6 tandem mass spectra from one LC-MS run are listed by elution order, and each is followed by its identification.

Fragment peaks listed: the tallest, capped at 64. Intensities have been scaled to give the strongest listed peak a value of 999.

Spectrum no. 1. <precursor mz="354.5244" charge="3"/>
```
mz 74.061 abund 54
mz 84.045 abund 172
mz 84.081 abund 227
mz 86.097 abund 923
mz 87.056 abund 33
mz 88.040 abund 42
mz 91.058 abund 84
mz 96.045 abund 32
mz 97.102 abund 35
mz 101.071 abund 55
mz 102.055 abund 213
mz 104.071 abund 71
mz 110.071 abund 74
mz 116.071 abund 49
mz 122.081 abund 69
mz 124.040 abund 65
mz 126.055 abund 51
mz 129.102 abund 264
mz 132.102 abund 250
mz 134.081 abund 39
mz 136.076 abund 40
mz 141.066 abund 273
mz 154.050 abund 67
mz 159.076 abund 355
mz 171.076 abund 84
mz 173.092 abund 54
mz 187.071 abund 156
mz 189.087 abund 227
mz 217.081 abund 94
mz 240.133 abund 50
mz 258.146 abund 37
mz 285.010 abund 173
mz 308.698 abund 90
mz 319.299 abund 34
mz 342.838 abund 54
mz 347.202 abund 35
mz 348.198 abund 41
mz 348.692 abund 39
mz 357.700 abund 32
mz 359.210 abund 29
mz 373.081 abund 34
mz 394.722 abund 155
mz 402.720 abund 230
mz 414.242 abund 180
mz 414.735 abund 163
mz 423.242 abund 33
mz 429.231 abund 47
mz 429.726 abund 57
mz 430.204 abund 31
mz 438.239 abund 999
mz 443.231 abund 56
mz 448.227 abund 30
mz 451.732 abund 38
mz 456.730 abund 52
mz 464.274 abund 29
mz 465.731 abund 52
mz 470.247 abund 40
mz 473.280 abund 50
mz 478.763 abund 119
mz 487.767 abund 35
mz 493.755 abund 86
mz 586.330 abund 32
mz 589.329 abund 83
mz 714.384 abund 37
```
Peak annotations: 74.061 is immonium T | 84.045 is immonium E-H2O | 84.081 is immonium K-NH3 | 86.097 is immonium L/I | 101.071 is immonium Q | 102.055 is immonium E | 132.102 is y1 | 189.087 is a2 | 217.081 is b2 | 359.210 is y6++ | 414.242 is y7-H2O++ | 414.735 is y7-NH3++ | 423.242 is y7++ | 456.730 is b8-H2O++ | 465.731 is b8++ | 478.763 is y8-H2O++ | 487.767 is y8++ | 589.329 is y5
First choice: SEQKARETL
Match confidence: 99%
PTMs: none | Bonds covered: 5 of 8 | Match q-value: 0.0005 | Source protein: Glutamine--tRNA ligase (QARS1, P47897) | Neutral mass: 1060.551 Da

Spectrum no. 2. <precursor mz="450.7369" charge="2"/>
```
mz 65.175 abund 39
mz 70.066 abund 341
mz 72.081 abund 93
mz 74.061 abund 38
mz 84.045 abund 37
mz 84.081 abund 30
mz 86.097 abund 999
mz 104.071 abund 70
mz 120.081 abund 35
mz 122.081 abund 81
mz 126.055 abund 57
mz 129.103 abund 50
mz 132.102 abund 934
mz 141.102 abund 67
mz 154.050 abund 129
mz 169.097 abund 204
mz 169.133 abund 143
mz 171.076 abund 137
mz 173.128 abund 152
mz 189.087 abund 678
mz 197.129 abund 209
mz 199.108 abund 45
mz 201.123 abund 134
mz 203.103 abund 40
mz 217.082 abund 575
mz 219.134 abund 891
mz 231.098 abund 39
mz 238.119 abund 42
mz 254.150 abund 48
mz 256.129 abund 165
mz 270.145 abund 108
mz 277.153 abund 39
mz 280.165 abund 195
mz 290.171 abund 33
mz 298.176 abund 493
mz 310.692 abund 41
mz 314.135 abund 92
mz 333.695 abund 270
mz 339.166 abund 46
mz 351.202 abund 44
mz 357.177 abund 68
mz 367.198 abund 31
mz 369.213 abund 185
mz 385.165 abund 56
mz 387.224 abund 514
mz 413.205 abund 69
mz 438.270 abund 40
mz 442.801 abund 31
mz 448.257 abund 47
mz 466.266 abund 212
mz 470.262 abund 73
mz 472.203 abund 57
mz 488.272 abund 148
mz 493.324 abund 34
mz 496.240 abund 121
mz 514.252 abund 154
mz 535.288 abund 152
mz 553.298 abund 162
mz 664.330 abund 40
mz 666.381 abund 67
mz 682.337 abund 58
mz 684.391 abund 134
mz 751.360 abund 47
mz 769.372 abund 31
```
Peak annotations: 70.066 is immonium P | 72.081 is immonium V | 74.061 is immonium T | 84.045 is immonium E-H2O | 86.097 is immonium L/I | 132.102 is y1 | 141.102 is int PA-CO | 169.097 is int PA | 169.133 is int PV-CO | 189.087 is a2 | 197.129 is int PV | 199.108 is int TP | 201.123 is y2-H2O | 217.082 is b2 | 219.134 is y2 | 238.119 is int PAS-H2O | 256.129 is int PAS | 270.145 is int TPA | 280.165 is int PVT-H2O | 290.171 is y3 | 298.176 is int PVT | 314.135 is b3 | 357.177 is int TPAS | 369.213 is y4-H2O | 387.224 is y4 | 413.205 is b4 | 466.266 is int PVTPA | 470.262 is y5-H2O | 488.272 is y5 | 496.240 is b5-H2O | 514.252 is b5 | 553.298 is int PVTPAS | 664.330 is b7-H2O | 666.381 is y7-H2O | 682.337 is b7 | 684.391 is y7 | 751.360 is b8-H2O | 769.372 is b8
First choice: SEPVTPASL
Match confidence: 99%
PTMs: none | Bonds covered: 7 of 8 | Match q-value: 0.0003 | Source protein: Zinc finger RNA-binding protein (ZFR, Q96KR1) | Neutral mass: 899.459 Da

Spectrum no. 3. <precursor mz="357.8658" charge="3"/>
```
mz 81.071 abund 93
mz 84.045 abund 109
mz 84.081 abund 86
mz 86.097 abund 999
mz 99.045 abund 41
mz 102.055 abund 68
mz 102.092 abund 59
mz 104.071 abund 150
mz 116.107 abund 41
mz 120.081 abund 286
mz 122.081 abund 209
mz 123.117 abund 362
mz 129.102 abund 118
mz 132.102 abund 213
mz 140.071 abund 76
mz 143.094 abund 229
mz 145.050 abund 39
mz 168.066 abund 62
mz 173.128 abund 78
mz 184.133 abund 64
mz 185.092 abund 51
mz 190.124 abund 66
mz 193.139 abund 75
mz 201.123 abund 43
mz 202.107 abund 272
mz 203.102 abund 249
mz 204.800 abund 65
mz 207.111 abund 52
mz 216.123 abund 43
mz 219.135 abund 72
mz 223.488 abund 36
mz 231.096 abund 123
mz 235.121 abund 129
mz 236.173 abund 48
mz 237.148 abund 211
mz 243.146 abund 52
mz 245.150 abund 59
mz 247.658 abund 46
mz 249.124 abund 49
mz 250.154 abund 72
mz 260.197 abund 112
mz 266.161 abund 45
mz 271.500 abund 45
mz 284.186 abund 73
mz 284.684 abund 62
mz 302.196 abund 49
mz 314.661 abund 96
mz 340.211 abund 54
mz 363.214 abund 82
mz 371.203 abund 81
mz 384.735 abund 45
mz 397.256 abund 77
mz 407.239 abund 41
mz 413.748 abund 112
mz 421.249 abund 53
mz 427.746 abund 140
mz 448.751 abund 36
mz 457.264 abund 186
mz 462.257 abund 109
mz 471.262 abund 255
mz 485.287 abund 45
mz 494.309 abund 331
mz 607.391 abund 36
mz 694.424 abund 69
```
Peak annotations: 84.045 is immonium E-H2O | 84.081 is immonium K-NH3 | 86.097 is immonium L/I | 102.055 is immonium E | 120.081 is immonium F | 132.102 is y1 | 203.102 is a2 | 231.096 is b2 | 247.658 is y4++ | 260.197 is y2 | 363.214 is int PHK | 397.256 is y3 | 421.249 is y7++ | 494.309 is y4 | 607.391 is y5 | 694.424 is y6
First choice: TEFSIPHKI
Match confidence: 99%
PTMs: none | Bonds covered: 7 of 8 | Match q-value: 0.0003 | Source protein: von Willebrand factor A domain-containing protein 8 (VWA8, A3KMH1) | Neutral mass: 1070.576 Da

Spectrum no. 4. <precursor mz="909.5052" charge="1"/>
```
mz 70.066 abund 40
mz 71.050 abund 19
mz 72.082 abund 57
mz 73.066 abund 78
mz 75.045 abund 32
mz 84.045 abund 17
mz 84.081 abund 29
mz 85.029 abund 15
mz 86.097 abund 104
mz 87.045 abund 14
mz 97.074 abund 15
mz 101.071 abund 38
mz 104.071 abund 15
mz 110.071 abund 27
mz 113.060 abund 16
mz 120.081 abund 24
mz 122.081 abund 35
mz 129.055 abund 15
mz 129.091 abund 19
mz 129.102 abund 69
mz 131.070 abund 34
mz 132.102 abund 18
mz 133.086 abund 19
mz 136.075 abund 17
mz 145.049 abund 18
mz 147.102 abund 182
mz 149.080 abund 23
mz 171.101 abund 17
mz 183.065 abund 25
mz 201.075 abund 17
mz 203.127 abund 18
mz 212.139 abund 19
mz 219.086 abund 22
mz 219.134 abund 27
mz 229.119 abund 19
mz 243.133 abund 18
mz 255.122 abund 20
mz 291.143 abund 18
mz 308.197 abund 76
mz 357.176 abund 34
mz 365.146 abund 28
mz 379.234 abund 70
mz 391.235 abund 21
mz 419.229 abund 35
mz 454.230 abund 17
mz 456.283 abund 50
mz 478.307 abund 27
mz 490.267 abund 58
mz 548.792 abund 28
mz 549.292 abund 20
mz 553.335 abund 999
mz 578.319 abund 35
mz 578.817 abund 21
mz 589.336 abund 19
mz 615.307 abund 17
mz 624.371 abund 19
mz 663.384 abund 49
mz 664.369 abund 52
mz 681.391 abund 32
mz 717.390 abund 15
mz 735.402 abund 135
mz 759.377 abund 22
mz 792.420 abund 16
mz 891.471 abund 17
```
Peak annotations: 70.066 is immonium P | 72.082 is immonium V | 84.045 is immonium E-H2O | 86.097 is immonium L/I | 101.071 is immonium Q | 229.119 is b2 | 308.197 is int PPL | 357.176 is b3 | 379.234 is int PPLA | 454.230 is b4 | 456.283 is y5 | 553.335 is y6 | 664.369 is b6 | 681.391 is y7 | 717.390 is b7-H2O | 735.402 is b7 | 792.420 is b8
First choice: VEQPPLAGV
Match confidence: 98%
PTMs: none | Bonds covered: 6 of 8 | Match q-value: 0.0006 | Source protein: Nuclear factor of activated T-cells, cytoplasmic 2 (NFATC2, Q13469) | Neutral mass: 908.498 Da

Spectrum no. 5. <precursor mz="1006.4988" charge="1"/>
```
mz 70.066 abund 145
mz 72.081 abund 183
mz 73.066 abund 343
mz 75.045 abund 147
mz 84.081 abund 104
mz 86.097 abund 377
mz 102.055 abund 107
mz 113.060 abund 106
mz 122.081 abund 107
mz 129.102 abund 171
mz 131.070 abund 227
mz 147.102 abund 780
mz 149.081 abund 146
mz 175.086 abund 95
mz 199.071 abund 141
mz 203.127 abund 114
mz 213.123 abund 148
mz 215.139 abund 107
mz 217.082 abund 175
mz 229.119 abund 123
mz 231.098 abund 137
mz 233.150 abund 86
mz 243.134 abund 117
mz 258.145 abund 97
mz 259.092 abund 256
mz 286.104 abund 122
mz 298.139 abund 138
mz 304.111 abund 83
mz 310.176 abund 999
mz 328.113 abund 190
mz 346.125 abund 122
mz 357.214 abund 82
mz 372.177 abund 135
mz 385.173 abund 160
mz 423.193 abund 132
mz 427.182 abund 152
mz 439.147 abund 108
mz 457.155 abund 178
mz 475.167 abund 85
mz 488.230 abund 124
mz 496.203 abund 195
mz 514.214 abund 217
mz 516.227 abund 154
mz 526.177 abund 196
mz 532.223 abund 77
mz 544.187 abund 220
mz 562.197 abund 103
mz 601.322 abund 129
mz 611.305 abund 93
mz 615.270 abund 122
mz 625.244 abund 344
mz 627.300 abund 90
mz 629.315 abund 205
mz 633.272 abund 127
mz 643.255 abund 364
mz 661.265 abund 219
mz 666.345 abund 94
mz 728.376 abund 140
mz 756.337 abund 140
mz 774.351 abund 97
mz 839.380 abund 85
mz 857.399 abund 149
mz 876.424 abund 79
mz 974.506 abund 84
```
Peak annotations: 72.081 is immonium V | 86.097 is immonium L/I | 102.055 is a1 | 215.139 is y2-H2O | 231.098 is a2 | 233.150 is y2 | 259.092 is b2 | 286.104 is int SES-H2O | 304.111 is int SES | 346.125 is b3 | 457.155 is b4-H2O | 475.167 is b4 | 544.187 is b5-H2O | 562.197 is b5 | 633.272 is a6 | 643.255 is b6-H2O | 661.265 is b6 | 756.337 is b7-H2O | 774.351 is b7
First choice: EESESVLTL
Match confidence: 99%
PTMs: none | Bonds covered: 6 of 8 | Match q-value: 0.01 | Neutral mass: 1005.492 Da

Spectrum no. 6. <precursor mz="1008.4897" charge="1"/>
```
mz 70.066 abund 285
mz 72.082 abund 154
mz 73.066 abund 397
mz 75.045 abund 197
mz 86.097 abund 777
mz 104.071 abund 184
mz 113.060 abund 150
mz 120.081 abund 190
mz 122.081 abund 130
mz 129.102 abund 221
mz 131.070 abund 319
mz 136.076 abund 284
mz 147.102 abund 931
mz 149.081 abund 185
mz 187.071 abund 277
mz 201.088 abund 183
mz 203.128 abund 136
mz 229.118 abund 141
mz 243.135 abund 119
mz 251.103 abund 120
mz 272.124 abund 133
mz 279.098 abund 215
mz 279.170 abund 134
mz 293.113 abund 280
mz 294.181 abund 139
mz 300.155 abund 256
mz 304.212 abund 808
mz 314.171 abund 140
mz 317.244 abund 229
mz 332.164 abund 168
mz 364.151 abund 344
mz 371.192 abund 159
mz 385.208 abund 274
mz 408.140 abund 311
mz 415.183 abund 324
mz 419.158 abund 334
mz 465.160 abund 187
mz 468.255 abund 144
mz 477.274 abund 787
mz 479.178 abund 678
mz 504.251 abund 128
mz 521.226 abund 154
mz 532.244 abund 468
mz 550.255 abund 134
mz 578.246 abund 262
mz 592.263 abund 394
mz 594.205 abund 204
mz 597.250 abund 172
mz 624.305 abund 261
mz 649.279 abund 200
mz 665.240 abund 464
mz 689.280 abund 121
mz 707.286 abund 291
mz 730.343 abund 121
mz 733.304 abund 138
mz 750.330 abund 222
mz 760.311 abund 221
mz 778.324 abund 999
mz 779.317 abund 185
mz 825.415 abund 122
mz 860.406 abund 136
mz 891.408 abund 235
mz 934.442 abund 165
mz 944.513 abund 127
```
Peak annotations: 72.082 is immonium V | 86.097 is immonium L/I | 136.076 is immonium Y | 187.071 is b2 | 300.155 is b3 | 314.171 is int EAI | 364.151 is int YEA | 408.140 is int DYE | 415.183 is b4 | 479.178 is int DYEA | 521.226 is int EIDY | 578.246 is b5 | 689.280 is b6-H2O | 707.286 is b6 | 750.330 is a7 | 760.311 is b7-H2O | 778.324 is b7 | 891.408 is b8
First choice: GEIDYEAIV
Match confidence: 99%
PTMs: none | Bonds covered: 7 of 8 | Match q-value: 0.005 | Source protein: 26S proteasome regulatory subunit 10B (PSMC6, P62333) | Neutral mass: 1007.482 Da

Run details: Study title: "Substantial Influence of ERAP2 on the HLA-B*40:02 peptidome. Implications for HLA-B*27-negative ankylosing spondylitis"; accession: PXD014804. In terms of species, the sample is from Homo sapiens. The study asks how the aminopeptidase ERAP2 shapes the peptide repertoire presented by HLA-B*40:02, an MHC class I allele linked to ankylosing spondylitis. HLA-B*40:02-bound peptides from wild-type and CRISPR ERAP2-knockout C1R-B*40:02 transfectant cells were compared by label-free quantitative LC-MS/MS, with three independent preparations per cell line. HLA class I peptides immunopurified from 1x10^9 cells with W6/32 antibody, eluted with 1% TFA, 5 kDa filtered; Reprosil C18-Aqua capillary column, 180 min 7-40% acetonitrile gradient, Q Exactive Plus data-dependent MS/MS. Recorded for this sample: strain: HMy2.C1R transfected with HLA-B*40:02; material: B lymphoblastoid cells; extract: HLA class I-bound peptides (W6/32 immunoaffinity, acid elution). Prep note: protease digestion skipped. Ion dissociation was performed by HCD.